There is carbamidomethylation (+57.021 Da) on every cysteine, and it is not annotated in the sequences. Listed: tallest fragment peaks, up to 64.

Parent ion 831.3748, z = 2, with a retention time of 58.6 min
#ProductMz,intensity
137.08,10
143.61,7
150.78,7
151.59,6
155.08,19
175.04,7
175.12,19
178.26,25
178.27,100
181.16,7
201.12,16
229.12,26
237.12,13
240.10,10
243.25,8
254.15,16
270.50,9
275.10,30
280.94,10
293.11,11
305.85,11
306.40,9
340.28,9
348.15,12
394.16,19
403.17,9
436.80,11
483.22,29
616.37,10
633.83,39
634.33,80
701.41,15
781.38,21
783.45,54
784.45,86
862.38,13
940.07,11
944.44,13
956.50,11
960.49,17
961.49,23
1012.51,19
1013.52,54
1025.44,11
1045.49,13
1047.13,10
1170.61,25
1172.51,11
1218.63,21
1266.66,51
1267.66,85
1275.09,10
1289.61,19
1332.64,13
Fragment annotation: 175.12 [y1], 240.10 [b2-H2O], 781.38 [y6], 944.44 [y7], 1045.49 [y8], 1289.61 [y10]
Match: EQDPFTYDYQSLR (90%)
Chemical formula: C74H104N18O26 | Theoretical neutral mass: 1660.7369 Da | Precursor mass error: -1.1 ppm | Share of listed intensity explained: 8% | From protein: FXYD domain-containing ion transport regulator (FXYD1, A0A0A0MUU3) | Position in protein: 25-37

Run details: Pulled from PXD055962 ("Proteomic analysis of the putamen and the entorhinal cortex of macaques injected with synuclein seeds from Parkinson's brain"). Proteolysis: trypsin. Instrument: Orbitrap Fusion Lumos; fragmentation: HCD.